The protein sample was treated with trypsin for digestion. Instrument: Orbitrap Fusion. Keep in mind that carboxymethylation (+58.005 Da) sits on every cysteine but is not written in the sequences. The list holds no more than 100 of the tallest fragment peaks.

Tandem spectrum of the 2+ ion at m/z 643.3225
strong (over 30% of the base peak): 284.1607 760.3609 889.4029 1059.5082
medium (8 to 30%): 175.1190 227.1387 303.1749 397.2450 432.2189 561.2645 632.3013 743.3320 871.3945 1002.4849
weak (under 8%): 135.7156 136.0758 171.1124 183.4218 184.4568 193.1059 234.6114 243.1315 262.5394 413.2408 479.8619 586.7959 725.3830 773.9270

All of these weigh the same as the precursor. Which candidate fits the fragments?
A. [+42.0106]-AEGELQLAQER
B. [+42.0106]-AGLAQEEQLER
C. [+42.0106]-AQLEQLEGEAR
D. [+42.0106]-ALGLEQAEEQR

Candidate D, [+42.0106]-ALGLEQAEEQR.

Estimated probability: 99%
What each peak is: 171.1124: internal LG | 175.1190: y1 | 227.1387: b2 | 284.1607: b3 | 303.1749: y2 | 397.2450: b4 | 413.2408: internal LGLE | 432.2189: y3 | 561.2645: y4 | 586.7959: y10 2+ | 632.3013: y5 | 725.3830: b7 | 743.3320: y6-NH3 | 760.3609: y6 | 871.3945: y7-H2O | 889.4029: y7 | 1002.4849: y8 | 1059.5082: y9